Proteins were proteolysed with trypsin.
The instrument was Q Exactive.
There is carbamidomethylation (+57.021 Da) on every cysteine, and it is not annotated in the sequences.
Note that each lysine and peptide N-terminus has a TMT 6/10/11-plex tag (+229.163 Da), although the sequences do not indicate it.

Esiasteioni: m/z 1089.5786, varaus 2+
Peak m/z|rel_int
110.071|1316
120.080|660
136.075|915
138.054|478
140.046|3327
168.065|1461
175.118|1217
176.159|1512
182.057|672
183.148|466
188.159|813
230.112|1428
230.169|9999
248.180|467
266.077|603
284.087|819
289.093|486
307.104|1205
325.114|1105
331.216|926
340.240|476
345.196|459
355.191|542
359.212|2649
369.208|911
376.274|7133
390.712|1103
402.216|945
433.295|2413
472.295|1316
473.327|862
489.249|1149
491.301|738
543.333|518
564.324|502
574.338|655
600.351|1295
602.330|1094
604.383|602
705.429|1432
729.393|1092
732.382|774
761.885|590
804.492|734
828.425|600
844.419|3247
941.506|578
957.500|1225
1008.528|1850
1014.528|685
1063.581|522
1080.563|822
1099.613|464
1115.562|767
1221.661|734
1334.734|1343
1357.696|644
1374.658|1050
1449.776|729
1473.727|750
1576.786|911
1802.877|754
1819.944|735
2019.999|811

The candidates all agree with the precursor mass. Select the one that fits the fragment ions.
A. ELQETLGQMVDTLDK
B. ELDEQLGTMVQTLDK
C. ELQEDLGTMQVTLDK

C
b and y ions matched to peaks: 12 for A, 16 for B and 21 for C.

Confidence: good
Fragment annotation: y1 376.27, y2 491.30, y3 604.38, y4 705.43, y5 804.49, y7 1063.58, y9 1221.66, y10 1334.73, y11 1449.78, y14 1819.94, b1 359.21, b2 472.30, b3 600.35, b4 729.39, b5 844.42, b6 957.50, b7 1014.53, b8 1115.56, b10 1374.66, b11 1473.73, b14 1802.88, y9-H2O++ 602.33, a1 331.22, precursor-H2O++ 1080.56, whole tag 230.17